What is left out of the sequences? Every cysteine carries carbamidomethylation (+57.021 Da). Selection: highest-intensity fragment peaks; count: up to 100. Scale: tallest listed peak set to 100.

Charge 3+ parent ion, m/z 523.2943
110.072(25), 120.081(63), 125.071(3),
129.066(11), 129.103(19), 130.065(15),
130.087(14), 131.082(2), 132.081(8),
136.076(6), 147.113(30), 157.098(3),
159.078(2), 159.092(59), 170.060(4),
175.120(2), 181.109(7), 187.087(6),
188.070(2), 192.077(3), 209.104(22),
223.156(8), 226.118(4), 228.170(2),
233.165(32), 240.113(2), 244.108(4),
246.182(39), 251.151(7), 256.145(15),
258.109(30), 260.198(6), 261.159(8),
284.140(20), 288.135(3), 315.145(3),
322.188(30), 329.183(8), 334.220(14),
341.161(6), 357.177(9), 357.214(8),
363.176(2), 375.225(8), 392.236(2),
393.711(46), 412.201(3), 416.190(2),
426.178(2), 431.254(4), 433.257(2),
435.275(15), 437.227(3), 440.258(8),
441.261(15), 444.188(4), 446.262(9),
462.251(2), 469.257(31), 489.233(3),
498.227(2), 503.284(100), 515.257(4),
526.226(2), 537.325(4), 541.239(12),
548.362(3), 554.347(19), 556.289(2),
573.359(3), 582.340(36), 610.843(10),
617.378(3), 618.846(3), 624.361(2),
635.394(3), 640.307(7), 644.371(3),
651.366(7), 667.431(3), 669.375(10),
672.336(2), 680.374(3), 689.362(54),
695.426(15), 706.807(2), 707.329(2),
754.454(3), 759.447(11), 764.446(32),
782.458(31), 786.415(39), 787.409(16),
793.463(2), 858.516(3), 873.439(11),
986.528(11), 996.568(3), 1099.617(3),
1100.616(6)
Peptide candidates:
- FLAHILSPWGAEVK, 0.99
Calculated mass: 1566.8558 Da | Explained intensity: 82% | Protein match: Poly [ADP-ribose] polymerase 1 (PARP1, P09874) | Observed mass: 1566.861 Da
Annotation: immonium H 110.07, immonium F 120.08, int. GA 129.07, y1-H2O 129.10, y1-NH3 130.09, y1 147.11, immonium W 159.09, int. AH-CO 181.11, int. AH 209.10, int. HI-CO 223.16, y2-H2O 228.17, a2 233.17, int. WG 244.11, y2 246.18, int. HI 251.15, int. PW-CO 256.15, int. GAE 258.11, b2 261.16, int. PW 284.14, int. WGA 315.15, int. LAH 322.19, int. PWG 341.16, int. GAEV 357.18, y3-H2O 357.21, y3 375.23, y7^2 393.71, int. PWGA 412.20, b8-H2O^2 431.25, int. LAHI 435.28, y8^2 437.23, b8^2 440.26, a4 441.26, int. WGAE 444.19, y4 446.26, b4 469.26, y5 503.28, int. PWGAE 541.24, a5 554.35, b5 582.34, y11^2 618.85, int. PWGAEV 640.31, a6 667.43, y6-NH3 672.34, y6 689.36, b6 695.43, b7-H2O 764.45, b7 782.46, y7 786.42, y8 873.44, y9 986.53, y10 1099.62

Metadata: The sample comes from Homo sapiens. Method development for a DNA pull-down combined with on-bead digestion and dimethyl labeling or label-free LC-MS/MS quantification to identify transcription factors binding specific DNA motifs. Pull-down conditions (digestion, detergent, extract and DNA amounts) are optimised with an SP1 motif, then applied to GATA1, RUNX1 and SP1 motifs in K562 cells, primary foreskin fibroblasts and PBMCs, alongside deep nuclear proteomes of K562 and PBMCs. Recorded for this sample: treatment: SP1 motif DNA; method: label-free. Precursor fragmentation: HCD.